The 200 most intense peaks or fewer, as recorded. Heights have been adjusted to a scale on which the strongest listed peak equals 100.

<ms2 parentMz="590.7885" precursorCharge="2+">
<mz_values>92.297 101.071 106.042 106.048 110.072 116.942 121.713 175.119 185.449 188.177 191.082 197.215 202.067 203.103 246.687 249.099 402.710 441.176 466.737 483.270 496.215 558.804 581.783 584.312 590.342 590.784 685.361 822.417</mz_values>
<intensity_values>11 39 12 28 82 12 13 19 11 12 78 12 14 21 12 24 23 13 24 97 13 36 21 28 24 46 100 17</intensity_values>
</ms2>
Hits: {"TEQHTTPGPGR": 0.99}
Modifications: none
Molecular formula: C48H77N17O18
Cleavages seen: 5 of 10
Protein match: Precorrin-2 C(20)-methyltransferase (cobI, A0ABY3Z424)
Residues: 2-12
Neutral mass: 1179.562 Da
Order taken from the database: T1-Q3, P7-G10
Fragment annotation: 101.071 is immonium Q; 110.072 is immonium H; 175.119 is y1; 203.103 is a2; 402.710 is y8-H2O^2; 466.737 is y9-H2O^2; 483.270 is y5; 496.215 is b4; 581.783 is precursor-H2O^2; 584.312 is y6; 590.784 is precursor^2; 685.361 is y7; 822.417 is y8

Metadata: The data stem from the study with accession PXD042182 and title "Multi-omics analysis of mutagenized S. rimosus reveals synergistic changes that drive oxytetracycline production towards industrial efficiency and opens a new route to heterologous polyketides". organism=Streptomyces rimosus subsp. rimosus. Sample conditions: material: cells. The digesting enzyme was trypsin. The instrument in this experiment was Q Exactive HF. Multiply charged fragments may be listed at their singly charged m/z, since the data were charge-deconvoluted.